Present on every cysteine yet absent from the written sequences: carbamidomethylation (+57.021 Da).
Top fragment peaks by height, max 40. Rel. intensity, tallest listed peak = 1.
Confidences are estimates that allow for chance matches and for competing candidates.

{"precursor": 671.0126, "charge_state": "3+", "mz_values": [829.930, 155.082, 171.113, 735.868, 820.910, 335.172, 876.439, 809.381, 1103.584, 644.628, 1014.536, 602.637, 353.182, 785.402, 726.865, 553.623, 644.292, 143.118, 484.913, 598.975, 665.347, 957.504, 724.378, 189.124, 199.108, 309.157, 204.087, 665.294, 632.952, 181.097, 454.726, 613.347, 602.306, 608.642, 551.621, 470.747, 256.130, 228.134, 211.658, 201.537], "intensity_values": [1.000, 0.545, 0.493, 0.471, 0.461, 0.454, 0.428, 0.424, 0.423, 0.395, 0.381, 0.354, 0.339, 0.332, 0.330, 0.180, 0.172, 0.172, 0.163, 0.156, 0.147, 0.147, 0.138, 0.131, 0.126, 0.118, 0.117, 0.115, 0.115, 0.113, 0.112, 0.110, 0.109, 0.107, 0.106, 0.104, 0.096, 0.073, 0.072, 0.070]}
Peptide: PGPTPSGTNVGSSGRSPSKAVA (prob. 0.90)
Modifications: none
Calculated mass: 2010.0130 Da
Precursor error: +1.5 ppm
Matched intensity: 46%
Bonds covered: 6 of 21
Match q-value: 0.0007
Assigned peaks: 189.124 y2 | 1103.584 y12 | 829.930 y18 2+ | 155.082 b2 | 353.182 b4 | 809.381 b9 | 876.439 b19 2+ | 171.113 y2-H2O | 335.172 b4-H2O | 181.097 internal PT-H2O | 199.108 internal PT | 256.130 internal GPT

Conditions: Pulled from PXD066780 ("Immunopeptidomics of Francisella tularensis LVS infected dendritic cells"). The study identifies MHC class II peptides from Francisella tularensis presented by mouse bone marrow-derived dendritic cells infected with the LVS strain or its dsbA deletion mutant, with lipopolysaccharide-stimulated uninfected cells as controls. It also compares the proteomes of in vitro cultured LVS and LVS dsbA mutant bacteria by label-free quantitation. MHC-II (I-Ab) complexes were immunoprecipitated with Y-3P antibody, acid-eluted and cleaned by SCX and C18 solid-phase extraction. Bacterial pellets were lysed in SDC and digested with Lys-C/trypsin. Nano-LC C18 reversed phase with positive-mode HCD DDA on a Q Exactive. A protease was not used on the sample before the peptides were measured. The instrument in this experiment was Q Exactive.